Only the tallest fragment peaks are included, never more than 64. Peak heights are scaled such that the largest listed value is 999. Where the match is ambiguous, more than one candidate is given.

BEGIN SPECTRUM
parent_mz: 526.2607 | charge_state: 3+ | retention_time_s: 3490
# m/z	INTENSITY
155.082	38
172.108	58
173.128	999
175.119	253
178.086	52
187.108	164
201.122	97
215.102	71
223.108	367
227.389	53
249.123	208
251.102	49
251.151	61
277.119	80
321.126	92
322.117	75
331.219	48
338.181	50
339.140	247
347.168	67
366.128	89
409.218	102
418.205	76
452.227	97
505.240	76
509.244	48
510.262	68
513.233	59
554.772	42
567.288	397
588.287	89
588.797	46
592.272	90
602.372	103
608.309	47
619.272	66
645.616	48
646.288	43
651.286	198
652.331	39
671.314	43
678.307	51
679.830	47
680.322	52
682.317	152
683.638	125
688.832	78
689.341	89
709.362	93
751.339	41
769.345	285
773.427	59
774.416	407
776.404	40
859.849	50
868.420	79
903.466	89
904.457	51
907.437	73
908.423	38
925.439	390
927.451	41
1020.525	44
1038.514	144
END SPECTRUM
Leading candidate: SISNHLGVSDGTAYR - confident
PTMs: none
Formula: C66H105N21O24
Mass error: -2.4 ppm
From protein: CBS domain-containing protein (SPD_0969, A0A0H2ZR90)
Taxon: Streptococcus pneumoniae
Fragment annotation: 173.128 [a2], 175.119 [y1], 187.108 [int VS], 201.122 [b2], 251.151 [int HL], 338.181 [y2], 339.140 [int SNH], 409.218 [y3], 452.227 [int ISNH], 510.262 [y4], 567.288 [y5], 588.287 [y11++], 652.331 [b6], 679.830 [y13-H2O++], 680.322 [y13-NH3++], 682.317 [y6], 688.832 [y13++], 709.362 [b7], 751.339 [y7-H2O], 769.345 [y7], 868.420 [y8], 907.437 [y9-H2O], 908.423 [y9-NH3], 925.439 [y9], 1020.525 [y10-H2O], 1038.514 [y10]

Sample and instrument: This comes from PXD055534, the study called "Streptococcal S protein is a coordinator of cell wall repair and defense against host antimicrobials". This one is from Streptococcus pneumoniae D39. The sample was digested using trypsin. Note that the instrument was Orbitrap Exploris 480.